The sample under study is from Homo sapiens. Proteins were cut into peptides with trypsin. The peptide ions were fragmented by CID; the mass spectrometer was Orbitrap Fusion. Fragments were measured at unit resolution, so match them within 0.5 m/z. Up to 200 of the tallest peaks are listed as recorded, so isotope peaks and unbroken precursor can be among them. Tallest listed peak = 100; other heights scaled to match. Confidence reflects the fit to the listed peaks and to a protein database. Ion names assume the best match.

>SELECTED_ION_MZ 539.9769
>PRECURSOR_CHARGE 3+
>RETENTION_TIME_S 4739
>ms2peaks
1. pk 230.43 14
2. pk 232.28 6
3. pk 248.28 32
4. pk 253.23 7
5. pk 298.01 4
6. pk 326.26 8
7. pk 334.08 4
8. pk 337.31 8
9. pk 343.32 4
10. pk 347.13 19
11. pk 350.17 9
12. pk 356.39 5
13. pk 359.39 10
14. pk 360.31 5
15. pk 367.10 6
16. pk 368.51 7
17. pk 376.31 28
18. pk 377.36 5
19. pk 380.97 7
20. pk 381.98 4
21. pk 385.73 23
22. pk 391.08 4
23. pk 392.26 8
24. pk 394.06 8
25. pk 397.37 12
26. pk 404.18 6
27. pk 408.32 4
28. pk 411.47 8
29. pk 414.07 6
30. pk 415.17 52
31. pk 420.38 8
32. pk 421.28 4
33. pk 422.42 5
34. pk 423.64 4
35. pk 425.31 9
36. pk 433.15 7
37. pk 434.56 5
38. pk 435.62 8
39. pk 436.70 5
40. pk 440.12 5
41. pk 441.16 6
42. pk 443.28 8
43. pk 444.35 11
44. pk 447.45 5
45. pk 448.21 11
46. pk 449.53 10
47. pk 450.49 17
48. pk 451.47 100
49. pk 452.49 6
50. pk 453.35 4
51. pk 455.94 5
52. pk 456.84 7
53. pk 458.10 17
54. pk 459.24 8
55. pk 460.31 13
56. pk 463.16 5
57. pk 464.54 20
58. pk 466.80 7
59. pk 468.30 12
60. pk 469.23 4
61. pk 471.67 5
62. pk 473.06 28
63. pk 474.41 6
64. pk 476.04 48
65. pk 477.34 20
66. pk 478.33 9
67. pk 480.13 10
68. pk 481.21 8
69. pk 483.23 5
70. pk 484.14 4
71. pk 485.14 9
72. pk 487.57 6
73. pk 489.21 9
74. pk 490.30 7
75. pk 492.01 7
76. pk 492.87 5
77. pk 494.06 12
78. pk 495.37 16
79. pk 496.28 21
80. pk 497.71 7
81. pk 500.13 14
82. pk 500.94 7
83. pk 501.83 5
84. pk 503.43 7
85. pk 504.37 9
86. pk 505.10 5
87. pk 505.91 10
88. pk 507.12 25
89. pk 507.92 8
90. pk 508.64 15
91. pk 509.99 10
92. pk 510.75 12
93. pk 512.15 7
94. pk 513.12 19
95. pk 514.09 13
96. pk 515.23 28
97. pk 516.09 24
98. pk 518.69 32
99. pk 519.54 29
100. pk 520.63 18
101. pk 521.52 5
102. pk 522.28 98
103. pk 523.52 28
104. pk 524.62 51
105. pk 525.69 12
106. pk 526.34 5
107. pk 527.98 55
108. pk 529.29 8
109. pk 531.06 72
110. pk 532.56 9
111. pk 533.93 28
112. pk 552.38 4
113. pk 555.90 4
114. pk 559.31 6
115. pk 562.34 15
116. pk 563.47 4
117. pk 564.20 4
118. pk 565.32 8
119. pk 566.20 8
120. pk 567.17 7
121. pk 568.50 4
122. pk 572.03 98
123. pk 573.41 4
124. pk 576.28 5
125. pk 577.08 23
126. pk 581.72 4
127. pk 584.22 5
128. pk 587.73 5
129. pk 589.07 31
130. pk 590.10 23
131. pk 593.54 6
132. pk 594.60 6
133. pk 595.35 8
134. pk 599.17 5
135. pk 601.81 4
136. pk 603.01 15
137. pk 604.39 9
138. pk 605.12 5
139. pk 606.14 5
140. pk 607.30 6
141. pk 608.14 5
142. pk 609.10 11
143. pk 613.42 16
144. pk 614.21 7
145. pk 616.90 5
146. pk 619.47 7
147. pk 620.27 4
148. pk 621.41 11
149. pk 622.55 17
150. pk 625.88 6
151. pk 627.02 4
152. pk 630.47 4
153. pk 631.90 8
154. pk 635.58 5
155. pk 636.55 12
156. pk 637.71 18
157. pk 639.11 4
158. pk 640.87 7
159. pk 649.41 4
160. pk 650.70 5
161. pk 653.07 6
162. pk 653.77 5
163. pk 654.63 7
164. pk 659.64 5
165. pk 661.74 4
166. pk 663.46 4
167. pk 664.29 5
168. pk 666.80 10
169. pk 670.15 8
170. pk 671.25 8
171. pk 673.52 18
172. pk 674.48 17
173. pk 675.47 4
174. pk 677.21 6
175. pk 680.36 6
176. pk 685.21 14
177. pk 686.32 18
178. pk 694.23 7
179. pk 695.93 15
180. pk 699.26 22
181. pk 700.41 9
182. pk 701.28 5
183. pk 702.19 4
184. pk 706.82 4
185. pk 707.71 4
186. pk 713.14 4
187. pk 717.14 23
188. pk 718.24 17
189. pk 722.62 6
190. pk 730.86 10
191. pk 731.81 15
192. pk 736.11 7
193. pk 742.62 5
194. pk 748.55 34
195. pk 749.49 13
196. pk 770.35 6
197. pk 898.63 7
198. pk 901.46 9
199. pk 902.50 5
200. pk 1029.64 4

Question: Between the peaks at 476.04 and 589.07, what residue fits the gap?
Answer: Gap: 113.03 | Match: leucine or isoleucine (L/I) | Residue mass: 113.08

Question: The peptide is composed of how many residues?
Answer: 12 residues in total.

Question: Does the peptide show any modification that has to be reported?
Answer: Yes, the peptide bears a TMT 6/10/11-plex tag on the N-terminus and acetylation on K6.

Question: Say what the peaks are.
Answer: 347.13 y3, 476.04 y4, 589.07 y5, 717.14 y6, 444.35 y7++, 901.46 b6, 451.47 b6++, 515.23 b7++, 572.03 b8++, 636.55 b9++, 902.50 b6 M+1

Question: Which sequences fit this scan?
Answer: (+229.16)-LIFAGK(+42.01)QLEDGR
Estimated probability: 95%

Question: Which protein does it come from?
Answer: Ubiquitin-ribosomal protein eL40 fusion protein (UBA52, P62987), residues 43 to 54; the same sequence is also encoded elsewhere (other genes: 3).

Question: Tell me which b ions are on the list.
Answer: b6, b7, b8 and b9.

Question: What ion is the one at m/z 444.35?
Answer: That's y7++ at m/z 444.35, in other words the last 7 residues (KQLEDGR), charge 2+.